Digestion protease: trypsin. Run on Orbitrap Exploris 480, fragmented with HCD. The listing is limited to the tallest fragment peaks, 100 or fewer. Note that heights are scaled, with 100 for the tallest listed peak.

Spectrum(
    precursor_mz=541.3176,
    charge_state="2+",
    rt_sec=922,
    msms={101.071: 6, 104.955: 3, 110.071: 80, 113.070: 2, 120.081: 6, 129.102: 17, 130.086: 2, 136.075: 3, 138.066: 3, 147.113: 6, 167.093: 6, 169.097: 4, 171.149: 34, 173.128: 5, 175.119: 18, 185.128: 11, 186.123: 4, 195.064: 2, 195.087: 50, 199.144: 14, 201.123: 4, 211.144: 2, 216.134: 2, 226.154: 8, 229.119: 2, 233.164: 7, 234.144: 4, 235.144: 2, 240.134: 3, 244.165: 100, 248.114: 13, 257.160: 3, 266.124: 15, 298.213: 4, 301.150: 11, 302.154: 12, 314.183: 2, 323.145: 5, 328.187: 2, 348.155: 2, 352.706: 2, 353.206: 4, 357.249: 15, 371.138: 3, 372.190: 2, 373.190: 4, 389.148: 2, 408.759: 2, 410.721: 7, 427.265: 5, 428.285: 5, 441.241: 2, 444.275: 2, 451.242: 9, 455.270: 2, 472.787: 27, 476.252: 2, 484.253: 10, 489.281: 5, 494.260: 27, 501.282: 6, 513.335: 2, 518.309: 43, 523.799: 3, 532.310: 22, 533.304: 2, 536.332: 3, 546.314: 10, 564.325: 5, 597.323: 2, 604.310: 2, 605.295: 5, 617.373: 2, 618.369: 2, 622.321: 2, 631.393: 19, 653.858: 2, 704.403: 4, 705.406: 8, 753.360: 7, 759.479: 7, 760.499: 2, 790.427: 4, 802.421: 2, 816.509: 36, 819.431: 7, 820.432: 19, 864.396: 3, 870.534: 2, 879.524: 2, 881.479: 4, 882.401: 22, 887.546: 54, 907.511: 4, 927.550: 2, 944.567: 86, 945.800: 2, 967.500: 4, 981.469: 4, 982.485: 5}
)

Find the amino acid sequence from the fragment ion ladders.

Precursor m/z 541.3176 at 2+ works out to 1080.621 Da neutral mass.

y ladder from the C-terminus, baseline water + proton = 19.018:
y1 175.119: +156.101 = R
y? 518.309: +343.190 = an unresolved gap
y? 631.393: +113.084 = L/I
y? 759.479: +128.086 = K
y? 816.509: +57.030 = G
y? 887.546: +71.037 = A
y? 944.567: +57.021 = G
How far from the last y ion to MH+? 137.06 = H

b ladder, starting at 1.007 for a proton, read from the N-terminus:
b2 195.087: +194.080 = possibly G + H (order not shown)
b3 266.124: +71.037 = A
b4 323.145: +57.021 = G
b5 451.242: +128.097 = K
b6 564.325: +113.083 = L/I
b? 907.511: +343.186 = an unresolved gap
The gap from the last b ion to the whole peptide (MH+, less water) is 156.11, which corresponds to R

These singly charged ions give only part of the sequence: HGAGKL[gap 343.186]R. Leu and Ile weigh the same, so both are written L.

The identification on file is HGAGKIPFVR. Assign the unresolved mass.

PFV accounts for the 343.186 gap (calc. 343.190).
The whole peptide comes to 1080.619 Da, against 1080.621 measured.

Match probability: 0.99
Explained peaks: y9 (944.567); imm. H (110.071); y8 (887.546); b2 (195.087); y4 (518.309); y7 (816.509); y9^2 (472.787); prec-H2O^2 (532.310); y5 (631.393); y1 (175.119); b3 (266.124); b3-H2O (248.114); b6-H2O (546.314); b5 (451.242); y6 (759.479); imm. F (120.081); a2 (167.093); y4-NH3 (501.282); b6 (564.325); b4 (323.145); b9 (907.511); int(GK) (186.123); b8-H2O (790.427); a6 (536.332); y2-NH3 (257.160); y9-NH3 (927.550); int(GAGK) (314.183); y7^2 (408.759); y8^2 (444.275); a9 (879.524); int(IP) (211.144)
Further peaks fit a co-eluting peptide: VVEMQPYSK, 2+, precursor 540.77. Ions: y1 (147.113); b2 (199.144); y2 (234.144); b3 (328.187); y4 (494.260); y5 (622.321); y6 (753.360); y7 (882.401); y8 (981.469)